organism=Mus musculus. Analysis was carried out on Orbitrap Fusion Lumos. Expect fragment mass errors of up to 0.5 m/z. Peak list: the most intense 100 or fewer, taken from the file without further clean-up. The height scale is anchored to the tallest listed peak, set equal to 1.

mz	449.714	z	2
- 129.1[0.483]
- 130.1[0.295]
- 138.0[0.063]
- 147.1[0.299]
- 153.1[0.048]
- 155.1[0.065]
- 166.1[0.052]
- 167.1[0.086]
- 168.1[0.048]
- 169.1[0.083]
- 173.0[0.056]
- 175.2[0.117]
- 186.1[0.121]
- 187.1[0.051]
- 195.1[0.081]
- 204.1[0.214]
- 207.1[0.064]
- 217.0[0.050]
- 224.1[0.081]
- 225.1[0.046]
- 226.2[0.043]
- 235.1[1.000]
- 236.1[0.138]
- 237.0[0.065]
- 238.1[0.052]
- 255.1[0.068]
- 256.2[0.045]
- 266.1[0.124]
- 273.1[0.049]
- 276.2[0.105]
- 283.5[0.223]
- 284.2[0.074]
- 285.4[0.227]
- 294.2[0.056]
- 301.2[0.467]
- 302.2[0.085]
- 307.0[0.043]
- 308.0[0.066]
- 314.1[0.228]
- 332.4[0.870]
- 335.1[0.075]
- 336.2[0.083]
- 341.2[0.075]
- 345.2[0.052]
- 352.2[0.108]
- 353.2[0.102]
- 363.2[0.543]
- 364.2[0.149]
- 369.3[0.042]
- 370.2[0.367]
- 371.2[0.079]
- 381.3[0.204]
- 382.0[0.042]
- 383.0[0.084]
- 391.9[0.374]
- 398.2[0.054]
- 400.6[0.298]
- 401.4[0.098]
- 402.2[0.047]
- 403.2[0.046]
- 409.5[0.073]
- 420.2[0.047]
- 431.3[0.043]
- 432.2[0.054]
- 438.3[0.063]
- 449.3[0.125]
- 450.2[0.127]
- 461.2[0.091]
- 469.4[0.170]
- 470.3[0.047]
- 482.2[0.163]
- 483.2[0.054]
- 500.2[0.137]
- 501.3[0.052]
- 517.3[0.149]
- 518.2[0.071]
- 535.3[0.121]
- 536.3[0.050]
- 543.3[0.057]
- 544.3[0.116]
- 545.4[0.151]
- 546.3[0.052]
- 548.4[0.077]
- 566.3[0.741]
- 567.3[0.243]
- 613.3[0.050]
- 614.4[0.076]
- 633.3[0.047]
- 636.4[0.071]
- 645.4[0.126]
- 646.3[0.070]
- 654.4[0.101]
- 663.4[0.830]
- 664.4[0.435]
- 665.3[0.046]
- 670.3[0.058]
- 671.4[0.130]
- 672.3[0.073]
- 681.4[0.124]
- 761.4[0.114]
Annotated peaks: 147.1 = y1, 204.1 = y2, 301.2 = y3, 567.3 = y5, 664.4 = y6, 761.4 = y7, 381.3 = y7++, 235.1 = b2, 431.3 = b4, 129.1 = y1-H2O, 186.1 = y2-H2O, 370.2 = y4-H3PO4, 469.4 = y5-H3PO4, 566.3 = y6-H3PO4, 663.4 = y7-H3PO4, 217.0 = b2-H2O, 314.1 = b3-H2O, 500.2 = b5-H3PO4, 654.4 = b7-H3PO4, 371.2 = y4-H3PO4 13C, 470.3 = y5-H3PO4 13C, 501.3 = b5-H3PO4 13C, 665.3 = y6 13C
Putative peptide: HPPVS[+79.9663]PGK
Assignment confidence: secure, 99%
Alternatives: none in contention
Formula: C37H60N11O13P
Calculated monoisotopic mass: 897.4110 Da
Bonds covered: 7 of 7
Protein: Ankyrin-2 (Ank2, Q8C8R3)
Protein positions: 1885-1892
Residues the ladder does not order: none